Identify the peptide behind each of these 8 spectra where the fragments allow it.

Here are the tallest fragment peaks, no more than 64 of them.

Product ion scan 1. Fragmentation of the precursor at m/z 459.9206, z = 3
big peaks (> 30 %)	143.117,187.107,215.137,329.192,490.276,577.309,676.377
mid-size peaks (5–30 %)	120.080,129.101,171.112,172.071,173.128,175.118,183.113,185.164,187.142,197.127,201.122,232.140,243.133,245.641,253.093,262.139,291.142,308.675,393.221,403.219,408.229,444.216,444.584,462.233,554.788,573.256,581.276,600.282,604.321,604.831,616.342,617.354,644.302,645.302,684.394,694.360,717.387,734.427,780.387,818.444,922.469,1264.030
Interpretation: GLVK(cm)DIIHDPGR
Chance of being right: 0.75
Not ruled out: n/a
Peak labels:
- y3+, 329.192
- a2+, 143.117
- y5+, 581.276
- y9++, 554.788
- y1+, 175.118
- y8+, 922.469
- y4+, 444.216
- y10++, 604.321
- y5++, 291.142
- y6+, 694.360
- b6+, 684.394
- b2+, 171.112
- y2+, 232.140
- y10+++, 403.219

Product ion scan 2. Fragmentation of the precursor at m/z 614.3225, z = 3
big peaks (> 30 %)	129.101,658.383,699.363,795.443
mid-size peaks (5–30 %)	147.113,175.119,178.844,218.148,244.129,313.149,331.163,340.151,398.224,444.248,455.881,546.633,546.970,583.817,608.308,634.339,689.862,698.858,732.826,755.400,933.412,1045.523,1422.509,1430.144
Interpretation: SDKLETGSNIHPTATIR isolated at M+1
Chance of being right: 0.90
Not ruled out: n/a
Molecular formula: C77H130N24O28
Matched intensity: 68%
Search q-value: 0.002
Peak labels:
- y6+, 658.383
- y7+, 795.443
- y13++ isotope, 699.363
- y14++, 755.400
- y13++, 698.858
- y12++, 634.339
- y15+++ isotope, 546.970
- internal DK, 244.129
- p-NH3+++, 608.308
- y13-H2O++, 689.862
- y1+, 175.119
- b10+, 1045.523
- y15+++, 546.633
- y11++, 583.817
- b4+, 444.248
- b3-H2O+, 313.149
- y7++, 398.224
- b3+, 331.163

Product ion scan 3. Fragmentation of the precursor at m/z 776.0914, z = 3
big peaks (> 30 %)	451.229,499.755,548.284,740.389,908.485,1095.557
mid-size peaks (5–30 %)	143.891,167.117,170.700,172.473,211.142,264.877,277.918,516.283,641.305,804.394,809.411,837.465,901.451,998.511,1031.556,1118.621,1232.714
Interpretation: PAPGASTGGLVPLLPPPP(ox)GAGSMIR
Chance of being right: 0.50
Not ruled out: PAPGASTGGLVPLLPPPPGAGSM(ox)IR - 0.40
Too few site-determining ions to place the modification firmly.
Peak labels (top candidate):
- y11++, 548.284
- y10++, 499.755
- b11+, 908.485
- y11+, 1095.557
- y9++, 451.229
- b10+, 809.411
- b13+, 1118.621
- y9+, 901.451
- y10+, 998.511
- y8+, 804.394
- internal PL, 211.142

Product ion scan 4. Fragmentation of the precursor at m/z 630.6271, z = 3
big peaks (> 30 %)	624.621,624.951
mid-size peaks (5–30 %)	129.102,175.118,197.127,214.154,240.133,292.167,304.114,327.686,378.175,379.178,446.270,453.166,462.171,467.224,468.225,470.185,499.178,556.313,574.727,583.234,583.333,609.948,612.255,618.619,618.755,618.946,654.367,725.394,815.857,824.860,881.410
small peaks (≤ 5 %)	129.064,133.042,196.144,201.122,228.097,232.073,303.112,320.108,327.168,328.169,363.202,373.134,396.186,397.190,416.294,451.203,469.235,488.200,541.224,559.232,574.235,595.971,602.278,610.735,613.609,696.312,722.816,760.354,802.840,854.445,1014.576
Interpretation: QIEQGEAELEAAHTVAR + a calcium ion in place of two protons (+37.947 Da) (site open)
Chance of being right: 0.90
Not ruled out: n/a
Peak labels:
- p-NH3+++, 624.951
- p-H2O+++, 624.621
- y15++, 824.860
- a2+, 214.154
- y4+, 446.270
- y5+, 583.333
- y5++, 292.167
- y7+, 725.394
- y1+, 175.118
- y15-H2O++, 815.857
- y6+, 654.367
- y16++, 881.410
- y6++, 327.686
- y8+, 854.445
- y14++, 760.354
- y13++, 696.312
- y7++, 363.202
- internal TV, 201.122

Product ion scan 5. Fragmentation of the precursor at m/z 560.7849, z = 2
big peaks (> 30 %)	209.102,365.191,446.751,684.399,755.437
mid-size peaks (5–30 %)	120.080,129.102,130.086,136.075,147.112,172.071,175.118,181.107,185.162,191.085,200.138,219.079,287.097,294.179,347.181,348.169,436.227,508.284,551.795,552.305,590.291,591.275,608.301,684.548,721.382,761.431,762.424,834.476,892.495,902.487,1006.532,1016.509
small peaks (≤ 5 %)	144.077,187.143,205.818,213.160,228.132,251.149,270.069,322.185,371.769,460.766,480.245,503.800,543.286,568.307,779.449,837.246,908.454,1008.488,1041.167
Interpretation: NGDLLQE(cam)FK
Chance of being right: 0.90
Not ruled out: n/a
Molecular formula: C49H77N13O17
Matched intensity: 20%
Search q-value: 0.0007
Peak labels:
- b2+, 172.071
- b3+, 287.097
- y5+, 721.382
- immonium F, 120.080
- y1-H2O+, 129.102
- y4+, 608.301
- y1+, 147.112
- y6+, 834.476
- y1-NH3+, 130.086
- y4-NH3+, 591.275
- y8+, 1006.532
- y2+, 294.179
- y4-H2O+, 590.291
- a2+, 144.077
- y3+, 480.245
- b3-NH3+, 270.069

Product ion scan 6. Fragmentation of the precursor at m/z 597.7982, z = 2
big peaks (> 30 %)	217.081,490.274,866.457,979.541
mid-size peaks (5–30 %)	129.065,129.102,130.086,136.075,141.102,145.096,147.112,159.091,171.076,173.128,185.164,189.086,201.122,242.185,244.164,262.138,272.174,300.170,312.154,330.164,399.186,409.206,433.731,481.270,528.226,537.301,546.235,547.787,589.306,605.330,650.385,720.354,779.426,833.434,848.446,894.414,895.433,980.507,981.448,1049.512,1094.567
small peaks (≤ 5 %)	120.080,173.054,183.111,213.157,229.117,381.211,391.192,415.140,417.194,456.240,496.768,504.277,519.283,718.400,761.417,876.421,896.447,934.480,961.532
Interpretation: IWSTSYPDPK isolated at M+1
Chance of being right: 0.40
Not ruled out: n/a
Peak labels:
- y1-H2O+, 129.102
- y1+, 147.112
- y2+, 244.164
- y8+, 894.414
- y1-NH3+, 130.086
- immonium Y, 136.075
- a2+, 272.174
- b2+, 300.170
- immonium W, 159.091
- y4+, 456.240

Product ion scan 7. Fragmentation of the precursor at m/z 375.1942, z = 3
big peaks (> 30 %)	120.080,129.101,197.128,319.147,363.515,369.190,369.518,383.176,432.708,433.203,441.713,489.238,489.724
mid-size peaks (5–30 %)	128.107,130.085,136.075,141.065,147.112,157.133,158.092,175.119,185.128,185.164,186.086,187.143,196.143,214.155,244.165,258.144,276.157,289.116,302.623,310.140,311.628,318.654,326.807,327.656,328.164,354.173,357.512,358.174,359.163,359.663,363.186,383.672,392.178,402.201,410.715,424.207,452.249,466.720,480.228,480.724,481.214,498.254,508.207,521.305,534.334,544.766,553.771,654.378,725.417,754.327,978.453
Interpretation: QLVENLIEK, carrying a calcium ion in place of two protons (+37.947 Da) at an undetermined site
Chance of being right: 0.90
Not ruled out: n/a
Peak labels:
- p-NH3+++, 369.518
- y7++, 441.713
- p-H2O+++, 369.190
- y1-H2O+, 129.101
- y7-NH3++, 433.203
- y6-H2O++, 383.176
- y7-H2O++, 432.708
- y8++, 498.254
- y1-NH3+, 130.085
- y1+, 147.112
- y6-NH3++, 383.672
- y6++, 392.178
- y2-H2O+, 258.144
- b4+, 508.207
- y2+, 276.157
- a2+, 214.155

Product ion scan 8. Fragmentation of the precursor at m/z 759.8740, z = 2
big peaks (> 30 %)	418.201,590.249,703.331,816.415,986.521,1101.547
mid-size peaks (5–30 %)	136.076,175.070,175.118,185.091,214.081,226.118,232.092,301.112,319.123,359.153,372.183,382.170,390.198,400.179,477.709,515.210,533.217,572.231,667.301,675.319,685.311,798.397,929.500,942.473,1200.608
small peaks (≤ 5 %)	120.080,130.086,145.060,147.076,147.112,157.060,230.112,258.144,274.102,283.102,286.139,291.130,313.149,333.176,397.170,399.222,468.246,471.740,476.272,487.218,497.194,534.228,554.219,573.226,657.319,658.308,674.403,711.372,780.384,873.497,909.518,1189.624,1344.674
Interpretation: SSGSVDGIIIGN(deam)GADR
Chance of being right: 0.90
Not ruled out: n/a
Molecular formula: C61H103N19O26
Matched intensity: 78%
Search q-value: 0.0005
Peak labels:
- b9+, 816.415
- b8+, 703.331
- b7+, 590.249
- b12+, 1101.547
- b5+, 418.201
- b11+, 986.521
- b4-H2O+, 301.112
- b6+, 533.217
- y1+, 175.118
- b10+, 929.500
- b4+, 319.123
- y12+, 1200.608
- b5-H2O+, 400.179
- b8-H2O+, 685.311
- b7-H2O+, 572.231
- b3-H2O+, 214.081
- b9-H2O+, 798.397
- b2+, 175.070
- b6-H2O+, 515.210
- a5+, 390.198
- b3+, 232.092
- internal DGI, 286.139
- y6-NH3+, 573.226
- a2+, 147.076
- a4+, 291.130
- y14+, 1344.674
- b2-H2O+, 157.060
- internal DGII, 399.222
- internal SG, 145.060

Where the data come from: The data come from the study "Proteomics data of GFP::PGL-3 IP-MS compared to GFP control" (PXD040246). The analysed material came from Caenorhabditis elegans. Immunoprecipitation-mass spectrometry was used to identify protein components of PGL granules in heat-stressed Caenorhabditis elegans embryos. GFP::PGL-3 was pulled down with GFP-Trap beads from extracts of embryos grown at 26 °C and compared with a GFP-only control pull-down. The sample: material: embryos; treatment: heat stress (26 °C); extract: GFP-Trap immunoprecipitation. Proteolysis was carried out with trypsin. The instrument was Orbitrap Exploris 480, and the fragmentation method was HCD.